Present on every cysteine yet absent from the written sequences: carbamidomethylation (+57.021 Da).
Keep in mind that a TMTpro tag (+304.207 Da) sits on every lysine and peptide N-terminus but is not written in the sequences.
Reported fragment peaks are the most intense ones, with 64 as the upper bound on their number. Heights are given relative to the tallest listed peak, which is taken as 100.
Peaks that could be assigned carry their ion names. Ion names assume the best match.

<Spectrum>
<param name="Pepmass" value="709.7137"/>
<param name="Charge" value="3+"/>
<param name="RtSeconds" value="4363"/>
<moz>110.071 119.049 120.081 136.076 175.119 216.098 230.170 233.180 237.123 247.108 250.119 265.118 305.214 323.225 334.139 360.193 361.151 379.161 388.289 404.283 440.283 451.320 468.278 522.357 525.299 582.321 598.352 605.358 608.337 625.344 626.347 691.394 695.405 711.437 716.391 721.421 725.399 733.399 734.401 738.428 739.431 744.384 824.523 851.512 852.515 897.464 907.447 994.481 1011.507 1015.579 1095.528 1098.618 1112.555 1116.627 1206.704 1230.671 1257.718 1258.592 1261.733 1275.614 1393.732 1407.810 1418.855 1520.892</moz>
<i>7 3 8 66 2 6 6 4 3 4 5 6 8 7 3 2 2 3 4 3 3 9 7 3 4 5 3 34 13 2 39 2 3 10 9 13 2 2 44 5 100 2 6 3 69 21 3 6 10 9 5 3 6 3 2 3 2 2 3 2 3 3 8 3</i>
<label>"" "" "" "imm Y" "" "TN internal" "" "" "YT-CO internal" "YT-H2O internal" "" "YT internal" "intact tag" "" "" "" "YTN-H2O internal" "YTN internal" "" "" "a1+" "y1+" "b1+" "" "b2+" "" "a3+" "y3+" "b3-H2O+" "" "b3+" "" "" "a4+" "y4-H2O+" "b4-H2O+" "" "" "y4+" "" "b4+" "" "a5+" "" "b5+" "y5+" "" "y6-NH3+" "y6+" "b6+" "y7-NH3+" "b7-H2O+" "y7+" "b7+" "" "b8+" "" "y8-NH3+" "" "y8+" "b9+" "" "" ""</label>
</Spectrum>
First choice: YGTLIYTNYEN[-17.0265]GK, 0.75; something else, 0.25
Measured neutral mass: 2126.119 Da

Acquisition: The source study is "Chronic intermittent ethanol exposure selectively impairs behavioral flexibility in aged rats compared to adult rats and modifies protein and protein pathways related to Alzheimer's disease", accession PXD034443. Taxon: Rattus norvegicus. Experimental condition: material: hippocampus; time: aged (70 weeks old at start); tmt mix: ethanol gavage and water gavage rats; fraction: 10. The digest was prepared with trypsin. Run on Q Exactive HF.